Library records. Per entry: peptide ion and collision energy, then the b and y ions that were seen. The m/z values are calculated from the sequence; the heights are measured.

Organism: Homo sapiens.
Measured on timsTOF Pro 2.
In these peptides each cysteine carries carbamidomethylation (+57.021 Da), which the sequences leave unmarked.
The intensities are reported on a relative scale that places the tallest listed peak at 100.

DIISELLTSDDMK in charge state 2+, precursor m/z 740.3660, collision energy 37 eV
278.153 42 y2
342.202 41 b3
393.180 35 y3
429.234 48 b4
508.207 45 y4
558.277 8 b5
595.239 38 y5
671.361 37 b6
696.287 100 y6
784.445 37 b7
809.371 64 y7
922.455 50 y8
972.525 27 b9
1051.498 27 y9
1138.530 31 y10

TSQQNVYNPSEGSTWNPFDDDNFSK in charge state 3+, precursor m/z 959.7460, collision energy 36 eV
445.204 32 b4
494.206 80 y8^2
542.733 67 y9^2
559.247 24 b5
599.754 70 y10^2
658.315 73 b6
692.794 86 y11^2
725.310 53 y6
815.344 100 y14^2
821.379 38 b7
840.337 31 y7
879.866 92 y15^2
935.422 56 b8
971.908 99 y17^2
987.405 20 y8
1028.930 41 y18^2
1084.458 69 y9
1110.461 36 y19^2
1198.501 33 y10
1217.017 40 y21^2
1248.549 48 b11

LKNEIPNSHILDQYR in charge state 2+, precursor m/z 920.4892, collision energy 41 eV
466.241 79 y3
598.356 100 b5
694.352 51 y5
1031.527 9 y8
1242.623 71 y10
1484.749 63 y12

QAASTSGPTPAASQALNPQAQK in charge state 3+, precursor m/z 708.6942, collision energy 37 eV
571.320 100 y5
662.354 64 y13^2
685.363 36 y6
700.326 56 b8
798.447 30 y7
801.374 64 b9
869.484 84 y8
1084.575 39 y10

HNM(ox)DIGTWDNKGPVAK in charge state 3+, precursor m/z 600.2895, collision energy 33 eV
252.109 51 b2
342.642 79 b6^2
357.219 36 y7^2
393.166 100 b7^2
399.145 36 b3
414.271 40 y4
471.293 61 y5
507.772 42 y9^2
514.171 61 b4
599.388 43 y6
627.255 40 b5
643.349 54 y12^2
684.277 47 b6
700.862 46 y13^2
713.430 36 y7
741.825 50 b13^2
774.380 52 y14^2
785.325 45 b7
828.457 59 y8
831.401 63 y15^2
1014.537 16 y9
1115.584 11 y10
1172.606 16 y11

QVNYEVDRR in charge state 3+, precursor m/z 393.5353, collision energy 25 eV
331.220 43 y2
337.683 63 y5^2
419.214 69 y6^2
476.236 100 y7^2
545.315 31 y4
634.283 21 b5
674.358 34 y5
837.421 36 y6

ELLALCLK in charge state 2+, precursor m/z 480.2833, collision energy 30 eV
260.197 28 y2
356.218 16 b3
420.228 33 y3
533.312 100 y4
604.349 80 y5
717.433 61 y6
830.517 17 y7

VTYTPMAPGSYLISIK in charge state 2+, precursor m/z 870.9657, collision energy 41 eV
347.229 83 y3
364.187 56 b3
465.234 68 b4
764.365 34 b7
977.567 46 y9
1048.604 48 y10
1179.644 100 y11
1276.697 37 y12
1377.745 48 y13

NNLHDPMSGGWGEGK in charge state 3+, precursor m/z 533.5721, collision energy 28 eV
333.177 31 y3
342.177 29 b3
346.162 32 b6^2
390.198 47 y4
411.682 25 b7^2
455.198 28 b8^2
483.709 25 b9^2
576.278 30 y5
594.263 71 b5
605.259 36 b11^2
629.269 32 y12^2
633.299 31 y6
685.812 42 y13^2
690.321 60 y7
691.316 47 b6
742.833 29 y14^2
777.353 100 y8
822.356 48 b7
908.393 12 y9
1005.446 20 y10
1023.431 32 b10

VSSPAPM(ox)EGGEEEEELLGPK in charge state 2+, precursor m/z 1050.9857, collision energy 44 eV
301.187 86 y3
442.230 100 b5
656.398 65 y6
815.360 54 b8
914.483 46 y8
1043.526 39 y9
1229.590 92 y11
1286.611 22 y12
1659.742 22 y15

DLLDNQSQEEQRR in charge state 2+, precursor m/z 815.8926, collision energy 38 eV
571.272 34 b5
588.321 81 y4
717.364 63 y5
932.454 45 y7
1043.464 100 b9
1172.507 69 b10

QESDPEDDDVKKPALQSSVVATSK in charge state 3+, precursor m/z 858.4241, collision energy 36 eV
258.108 90 b2
406.230 55 y4
505.298 53 y5
594.335 79 y12^2
658.383 71 y13^2
778.430 63 y8
886.991 100 y17^2
944.505 74 y18^2
1031.344 54 b9
1057.552 95 y20^2
1158.582 57 y22^2
1187.663 25 y12

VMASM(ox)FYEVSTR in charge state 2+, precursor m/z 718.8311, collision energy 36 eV
363.199 100 y3
462.267 70 y4
591.310 86 y5
683.289 82 b6
754.373 23 y6
901.441 57 y7
975.395 39 b8
1048.477 78 y8
1135.509 46 y9
1206.546 76 y10